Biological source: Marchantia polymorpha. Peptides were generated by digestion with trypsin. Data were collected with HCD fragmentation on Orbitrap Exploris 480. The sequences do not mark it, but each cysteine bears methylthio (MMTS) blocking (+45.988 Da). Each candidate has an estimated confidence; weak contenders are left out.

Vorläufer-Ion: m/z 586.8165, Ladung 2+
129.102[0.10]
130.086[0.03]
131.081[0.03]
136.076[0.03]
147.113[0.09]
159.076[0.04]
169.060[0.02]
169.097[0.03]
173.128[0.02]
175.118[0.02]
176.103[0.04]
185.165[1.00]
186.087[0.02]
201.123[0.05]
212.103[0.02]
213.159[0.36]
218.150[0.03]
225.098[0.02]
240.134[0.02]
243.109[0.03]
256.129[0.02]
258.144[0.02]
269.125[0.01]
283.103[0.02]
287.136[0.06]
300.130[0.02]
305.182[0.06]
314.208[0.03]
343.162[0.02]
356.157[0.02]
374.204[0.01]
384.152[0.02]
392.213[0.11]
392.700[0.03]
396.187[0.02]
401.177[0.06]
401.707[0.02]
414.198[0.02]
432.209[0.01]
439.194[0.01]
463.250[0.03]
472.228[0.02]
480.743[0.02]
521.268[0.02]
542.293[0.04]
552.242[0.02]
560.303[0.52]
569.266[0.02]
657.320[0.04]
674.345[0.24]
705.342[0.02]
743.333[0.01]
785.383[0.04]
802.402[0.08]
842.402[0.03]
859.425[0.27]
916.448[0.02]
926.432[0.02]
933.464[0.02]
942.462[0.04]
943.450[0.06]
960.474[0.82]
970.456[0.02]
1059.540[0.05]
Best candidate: LVTGQNPASSAK
Assignment confidence: secure, 99%
PTMs: none
Calculated mass: 1171.6197 Da
Precursor mass error: -1.1 ppm
Matched intensity: 92%
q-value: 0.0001
From protein: DJ-1/PfpI domain-containing protein (AXG93_2841s1030, A0A176WR29)
Protein positions: 208-219
Protein's organism: Marchantia polymorpha
Precursor neutral mass: 1171.618 Da
Order taken from the database: none
Peaks accounted for: y1-H2O at 129.102; y1-NH3 at 130.086; int. TG-CO at 131.081; y1 at 147.113; int. TG at 159.076; int. PA at 169.097; a2 at 185.165; int. GQ at 186.087; y2-NH3 at 201.123; int. NP at 212.103; b2 at 213.159; y2 at 218.150; int. VTG-H2O at 240.134; int. QN at 243.109; int. PAS at 256.129; int. VTG at 258.144; int. TGQ-H2O at 269.125; int. TGQ at 287.136; int. GQN at 300.130; y3 at 305.182; b3 at 314.208; int. PASS at 343.162; y4-H2O at 374.204; y4 at 392.213; y8-H2O++ at 392.700; int. TGQN at 401.177; y8++ at 401.707; int. PASSA at 414.198; y5 at 463.250; y10-NH3++ at 472.228; y10++ at 480.743; y11-H2O++ at 521.268; y6-H2O at 542.293; y6 at 560.303; y7-NH3 at 657.320; y7 at 674.345; y8-NH3 at 785.383; y8 at 802.402; y9-NH3 at 842.402; y9 at 859.425; y10-H2O at 942.462; y10-NH3 at 943.450; y10 at 960.474; y11 at 1059.540